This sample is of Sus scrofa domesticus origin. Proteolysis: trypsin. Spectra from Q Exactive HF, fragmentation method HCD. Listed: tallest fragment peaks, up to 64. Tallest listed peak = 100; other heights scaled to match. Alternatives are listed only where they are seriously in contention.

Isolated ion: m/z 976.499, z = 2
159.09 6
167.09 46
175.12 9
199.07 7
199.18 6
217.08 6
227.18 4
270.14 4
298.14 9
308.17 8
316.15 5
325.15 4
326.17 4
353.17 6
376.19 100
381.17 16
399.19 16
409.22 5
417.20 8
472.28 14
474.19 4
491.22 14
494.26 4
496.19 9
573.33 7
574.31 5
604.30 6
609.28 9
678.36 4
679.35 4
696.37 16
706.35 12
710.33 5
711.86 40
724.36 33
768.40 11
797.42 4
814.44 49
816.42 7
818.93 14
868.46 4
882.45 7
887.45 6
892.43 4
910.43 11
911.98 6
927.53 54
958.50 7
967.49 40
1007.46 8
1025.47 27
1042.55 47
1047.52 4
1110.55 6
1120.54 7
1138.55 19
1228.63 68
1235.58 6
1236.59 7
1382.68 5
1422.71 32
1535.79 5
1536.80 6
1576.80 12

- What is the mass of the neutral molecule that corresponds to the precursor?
  Neutral mass: 1950.983 Da; formula: (m/z − 1.00728) × 2.

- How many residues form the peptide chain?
  17 residues long.

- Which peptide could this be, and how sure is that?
  ESVTLH(+57.02)WDLPLIDGGSR
Posterior probability: 90%
Not ruled out: nothing close

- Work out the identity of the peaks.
  159.09 = immonium W | 175.12 = y1 | 199.07 = b2-H2O | 199.18 = internal-LI-CO | 217.08 = b2 | 227.18 = internal-LI | 298.14 = b3-H2O | 308.17 = internal-LH(+57.02) | 316.15 = b3 | 326.17 = internal-DLP | 376.19 = y4 | 399.19 = b4-H2O | 409.22 = internal-TLH(+57.02) | 417.20 = b4 | 474.19 = y5-NH3 | 491.22 = y5 | 496.19 = internal-H(+57.02)WD | 604.30 = y6 | 609.28 = internal-LH(+57.02)WD | 696.37 = a6 | 706.35 = b6-H2O | 711.86 = y12^2+ | 724.36 = b6 | 768.40 = y13^2+ | 797.42 = y8-NH3 | 814.44 = y8 | 818.93 = y14^2+ | 868.46 = y15^2+ | 892.43 = b7-H2O | 911.98 = y16^2+ | 927.53 = y9 | 967.49 = precursor-H2O^2+ | 1007.46 = b8-H2O | 1025.47 = b8 | 1042.55 = y10 | 1110.55 = a9 | 1120.54 = b9-H2O | 1138.55 = b9 | 1228.63 = y11 | 1422.71 = y12 | 1535.79 = y13 | 1536.80 = y13 M+1 | 1576.80 = b13

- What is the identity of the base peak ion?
  The ion observed at m/z 376.19 is y4. It represents the last 4 residues (GGSR), charge 1+.

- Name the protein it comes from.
  Titin (A0A480SN35), residues 15657 to 15673 (other genes whose proteins hold it: 19).

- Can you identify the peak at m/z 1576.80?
  m/z 1576.80 is b13: the first 13 residues (ESVTLHWDLPLID), charge 1+.